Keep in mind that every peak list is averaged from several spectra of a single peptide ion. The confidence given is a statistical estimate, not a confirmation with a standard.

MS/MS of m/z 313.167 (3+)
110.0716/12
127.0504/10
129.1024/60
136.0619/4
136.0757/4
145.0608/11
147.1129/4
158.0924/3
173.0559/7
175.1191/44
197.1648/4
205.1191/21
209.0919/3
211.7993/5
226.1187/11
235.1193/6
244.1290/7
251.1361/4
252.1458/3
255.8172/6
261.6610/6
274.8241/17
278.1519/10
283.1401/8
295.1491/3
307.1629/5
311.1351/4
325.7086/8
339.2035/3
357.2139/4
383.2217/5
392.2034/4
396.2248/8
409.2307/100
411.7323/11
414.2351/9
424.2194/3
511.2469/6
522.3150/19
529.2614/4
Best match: DGDKLPHR
Conf.: 0.99
PTMs: none; Formula: C39H64N14O13; Share of listed intensity explained: 68%; Protein match: UPF0098 protein YbhB (ybhB, P12994); Location: 10-17; Organism: Escherichia coli; Residues whose order the peaks leave open: P6-H7
Peak labels:
110.0716,immonium H
145.0608,a2
158.0924,y1-17
173.0559,b2
175.1191,y1
205.1191,y3(2+)
235.1193,PH internal
244.1290,DK internal
255.8172,y6(3+)
261.6610,y4(2+)
274.8241,y7(3+)
295.1491,y2-17
307.1629,prec-18(3+)
325.7086,y5(2+)
357.2139,DKL internal
383.2217,y6(2+)
392.2034,y3-17
409.2307,y3
411.7323,y7(2+)
414.2351,GDKL internal
511.2469,b5-18
522.3150,y4
529.2614,b5

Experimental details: Sample origin: Escherichia coli. Note that fragmentation was by HCD.